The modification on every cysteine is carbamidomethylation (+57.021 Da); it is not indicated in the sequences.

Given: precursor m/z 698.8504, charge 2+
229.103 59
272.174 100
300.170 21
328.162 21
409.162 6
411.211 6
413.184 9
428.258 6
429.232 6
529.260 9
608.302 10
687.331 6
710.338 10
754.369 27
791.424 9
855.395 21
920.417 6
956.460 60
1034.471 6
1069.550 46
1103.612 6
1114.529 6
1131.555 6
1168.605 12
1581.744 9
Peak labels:
m/z 272.174: y(2) +PR
m/z 754.369: y(6)
m/z 855.395: y(7) +T
m/z 956.460: y(8) +T
m/z 1069.550: y(9) +I
m/z 1168.605: y(10) +V
m/z 328.162: b(4)
m/z 300.170: a(4)
Interpretation: NGGVITTGFYDPR [good, 90%]
Modified residues: none | Elemental formula: C62H93N17O20 | Backbone bonds with an ion: 6 of 12 | From protein: Large ribosomal subunit protein uL15m (XELAEV_18032019mg, A0A974HGN3) | Protein's organism: Xenopus laevis | Neutral mass: 1395.686 Da | Order taken from the database: N1-G3, G8-D11, P12-R13

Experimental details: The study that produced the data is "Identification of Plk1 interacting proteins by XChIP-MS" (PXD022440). Sampled organism(s): Xenopus laevis. The peptides result from digestion with trypsin. The peptides were measured on TripleTOF 4600.